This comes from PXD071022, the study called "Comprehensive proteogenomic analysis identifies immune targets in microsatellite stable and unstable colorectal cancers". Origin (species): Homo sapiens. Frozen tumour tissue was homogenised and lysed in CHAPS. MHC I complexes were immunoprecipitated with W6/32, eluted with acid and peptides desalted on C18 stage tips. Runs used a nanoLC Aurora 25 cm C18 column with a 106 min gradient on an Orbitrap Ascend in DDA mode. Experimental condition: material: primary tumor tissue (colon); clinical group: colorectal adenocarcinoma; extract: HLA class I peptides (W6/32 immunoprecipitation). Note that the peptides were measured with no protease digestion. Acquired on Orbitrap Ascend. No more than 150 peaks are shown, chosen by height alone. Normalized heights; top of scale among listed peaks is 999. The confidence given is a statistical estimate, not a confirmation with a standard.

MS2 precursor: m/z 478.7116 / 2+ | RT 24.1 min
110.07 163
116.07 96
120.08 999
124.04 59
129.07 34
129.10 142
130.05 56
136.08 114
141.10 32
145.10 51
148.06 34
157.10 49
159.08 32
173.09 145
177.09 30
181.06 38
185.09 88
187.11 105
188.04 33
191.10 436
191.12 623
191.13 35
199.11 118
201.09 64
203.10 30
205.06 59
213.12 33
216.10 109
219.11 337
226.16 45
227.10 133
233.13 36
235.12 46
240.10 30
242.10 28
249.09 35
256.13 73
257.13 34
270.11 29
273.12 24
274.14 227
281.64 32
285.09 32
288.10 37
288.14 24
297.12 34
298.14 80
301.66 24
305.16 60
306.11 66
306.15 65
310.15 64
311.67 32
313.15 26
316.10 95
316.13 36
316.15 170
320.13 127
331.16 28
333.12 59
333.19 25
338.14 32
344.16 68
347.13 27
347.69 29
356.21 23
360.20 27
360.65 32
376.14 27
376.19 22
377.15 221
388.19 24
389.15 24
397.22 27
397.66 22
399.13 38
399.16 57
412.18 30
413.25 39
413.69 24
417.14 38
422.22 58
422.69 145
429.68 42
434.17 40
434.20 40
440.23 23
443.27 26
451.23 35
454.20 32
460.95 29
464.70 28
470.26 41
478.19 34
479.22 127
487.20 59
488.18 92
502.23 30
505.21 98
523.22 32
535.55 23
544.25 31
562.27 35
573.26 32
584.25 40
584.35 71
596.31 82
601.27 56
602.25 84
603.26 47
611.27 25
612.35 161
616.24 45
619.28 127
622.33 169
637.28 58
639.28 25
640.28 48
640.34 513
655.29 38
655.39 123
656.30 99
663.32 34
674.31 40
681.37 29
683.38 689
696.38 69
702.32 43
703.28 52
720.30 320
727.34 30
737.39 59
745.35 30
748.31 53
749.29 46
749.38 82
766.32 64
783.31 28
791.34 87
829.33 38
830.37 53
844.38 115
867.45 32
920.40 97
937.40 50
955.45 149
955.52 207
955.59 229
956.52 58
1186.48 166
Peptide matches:
* FASQQGM[Oxidation]TA	0.99
Modifications: oxidation on M7
Calculated monoisotopic mass: 955.4069 Da
Precursor mass error: +1.8 ppm
Intensity explained: 37%
Cleavages seen: 6 of 8
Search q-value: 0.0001
Protein: Calponin-1 (CNN1, P51911)
Residues: 173-181
Observed mass: 955.409 Da
Ions assigned: 120.08 -> imm(F) | 191.12 -> a2 | 191.10 -> y2 | 219.11 -> b2 | 720.30 -> y7-H2O | 274.14 -> y3-CH4SO | 377.15 -> y4-H2O | 173.09 -> y2-H2O | 619.28 -> b6 | 320.13 -> y3-H2O | 505.21 -> y5-H2O | 791.34 -> y8-H2O | 602.25 -> b6-NH3 | 344.16 -> internal SQQ | 306.11 -> internal GM[Oxidation]T | 306.15 -> b3 | 766.32 -> b7 | 333.12 -> internal QGM[Oxidation] | 601.27 -> b6-H2O | 748.31 -> b7-H2O | 603.26 -> b6-NH3 13C | 749.29 -> b7-NH3 | 702.32 -> b7-CH4SO | 674.31 -> y7-CH4SO | 434.17 -> internal QGM[Oxidation]T | 434.20 -> b4 | 288.10 -> internal GM[Oxidation]T-H2O | 562.27 -> b5 | 523.22 -> y5 | 338.14 -> y3 | 544.25 -> b5-H2O | 745.35 -> y8-CH4SO | 331.16 -> y4-CH4SO | 288.14 -> b3-H2O